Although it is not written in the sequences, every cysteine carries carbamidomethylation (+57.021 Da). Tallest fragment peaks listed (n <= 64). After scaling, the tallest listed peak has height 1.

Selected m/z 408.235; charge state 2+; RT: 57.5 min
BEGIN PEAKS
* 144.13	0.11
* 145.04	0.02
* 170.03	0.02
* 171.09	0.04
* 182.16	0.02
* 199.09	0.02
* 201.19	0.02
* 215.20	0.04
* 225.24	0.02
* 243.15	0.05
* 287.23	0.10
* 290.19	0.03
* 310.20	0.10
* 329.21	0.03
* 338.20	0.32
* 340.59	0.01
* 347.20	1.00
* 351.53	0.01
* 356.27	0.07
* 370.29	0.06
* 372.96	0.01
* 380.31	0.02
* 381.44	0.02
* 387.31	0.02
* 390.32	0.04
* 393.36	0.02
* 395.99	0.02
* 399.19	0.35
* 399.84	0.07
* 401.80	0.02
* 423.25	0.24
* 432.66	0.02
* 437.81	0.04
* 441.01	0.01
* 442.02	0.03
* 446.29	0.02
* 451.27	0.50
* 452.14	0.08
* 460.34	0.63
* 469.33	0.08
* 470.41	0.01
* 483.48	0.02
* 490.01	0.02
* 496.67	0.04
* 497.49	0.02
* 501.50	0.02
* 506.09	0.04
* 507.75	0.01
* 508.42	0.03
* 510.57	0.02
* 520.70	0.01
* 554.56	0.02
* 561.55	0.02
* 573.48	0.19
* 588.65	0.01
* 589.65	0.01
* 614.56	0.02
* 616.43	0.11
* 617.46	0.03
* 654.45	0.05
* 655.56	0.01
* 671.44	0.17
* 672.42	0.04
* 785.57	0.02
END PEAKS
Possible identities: unidentified

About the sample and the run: Organism(s): Staphylococcus aureus subsp. aureus str. Newman. The protease used was trypsin. Method used for fragmentation: CID. Fragment tolerance: 0.5 m/z.